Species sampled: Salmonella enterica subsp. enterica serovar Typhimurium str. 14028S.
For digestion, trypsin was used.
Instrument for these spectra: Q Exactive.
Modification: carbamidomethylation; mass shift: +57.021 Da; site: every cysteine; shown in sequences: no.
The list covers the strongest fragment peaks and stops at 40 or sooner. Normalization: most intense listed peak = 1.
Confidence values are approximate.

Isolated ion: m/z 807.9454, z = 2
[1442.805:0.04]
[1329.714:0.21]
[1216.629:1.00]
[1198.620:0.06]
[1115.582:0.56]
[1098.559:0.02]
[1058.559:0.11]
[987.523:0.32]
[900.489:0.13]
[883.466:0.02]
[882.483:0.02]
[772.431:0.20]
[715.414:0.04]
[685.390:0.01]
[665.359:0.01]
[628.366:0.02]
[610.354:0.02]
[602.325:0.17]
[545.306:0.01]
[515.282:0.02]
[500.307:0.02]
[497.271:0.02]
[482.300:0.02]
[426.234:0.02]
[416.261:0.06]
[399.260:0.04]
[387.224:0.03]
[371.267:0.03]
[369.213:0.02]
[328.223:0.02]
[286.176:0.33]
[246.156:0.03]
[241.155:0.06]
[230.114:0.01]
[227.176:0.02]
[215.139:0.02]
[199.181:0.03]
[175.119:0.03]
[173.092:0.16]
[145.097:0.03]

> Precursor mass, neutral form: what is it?
Using (m/z − 1.00728) × 2, the mass is 1613.876 Da.

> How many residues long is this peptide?
Residue count: 17.

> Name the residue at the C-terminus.
Arginine [R].

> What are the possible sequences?
TALITGASQGIGEGIAR, probability 99%

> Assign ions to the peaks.
145.097 a2, 173.092 b2, 175.119 y1, 199.181 int. LI-CO, 215.139 int. IT, 227.176 int. LI, 230.114 int. TGA, 246.156 y2, 286.176 b3, 328.223 int. LIT, 371.267 a4, 399.260 b4, 416.261 y4, 482.300 b5-H2O, 500.307 b5, 545.306 y5, 602.325 y6, 610.354 b7-H2O, 628.366 b7, 665.359 y14^2+, 715.414 y7, 772.431 y8, 987.523 y10, 1058.559 y11, 1098.559 y12-NH3, 1115.582 y12, 1198.620 y13-H2O, 1216.629 y13, 1329.714 y14, 1442.805 y15